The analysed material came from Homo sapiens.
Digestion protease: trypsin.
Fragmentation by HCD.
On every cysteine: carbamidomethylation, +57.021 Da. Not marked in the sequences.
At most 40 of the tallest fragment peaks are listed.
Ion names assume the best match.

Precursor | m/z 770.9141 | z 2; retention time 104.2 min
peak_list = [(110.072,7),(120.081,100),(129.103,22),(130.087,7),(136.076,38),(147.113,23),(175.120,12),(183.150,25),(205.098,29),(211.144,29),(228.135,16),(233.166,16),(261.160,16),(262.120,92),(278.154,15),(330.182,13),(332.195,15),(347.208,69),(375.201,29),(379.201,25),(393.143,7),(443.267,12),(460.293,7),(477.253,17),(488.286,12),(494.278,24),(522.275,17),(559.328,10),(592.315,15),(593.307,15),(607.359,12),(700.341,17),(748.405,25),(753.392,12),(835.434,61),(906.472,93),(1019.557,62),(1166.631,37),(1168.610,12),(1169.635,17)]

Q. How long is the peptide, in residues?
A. The peptide has 15 residues.

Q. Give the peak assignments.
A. immonium F (120.081), y1-H2O (129.103), y1-NH3 (130.087), y1 (147.113), b2 (205.098), int. GGL (228.135), int. LF-CO (233.166), int. LF (261.160), b3 (262.120), y2 (278.154), int. FLA (332.195), a4 (347.208), b4 (375.201), y3 (379.201), a5 (494.278), b5 (522.275), y5 (592.315), y7 (748.405), y8 (835.434), y9 (906.472), y10 (1019.557), y11 (1166.631)

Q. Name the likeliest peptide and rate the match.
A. FGGLFLASGVNVTMK
P(correct): 0.99

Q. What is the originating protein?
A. F-box only protein 11 (FBXO11, Q86XK2), residues 801 to 815.

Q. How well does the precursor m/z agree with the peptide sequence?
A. m/z calculated: 770.9132. Resulting error: +1.1 ppm.

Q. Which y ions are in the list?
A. y1, y2, y3, y5, y7, y8, y9, y10 and y11.

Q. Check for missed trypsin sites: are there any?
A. None present.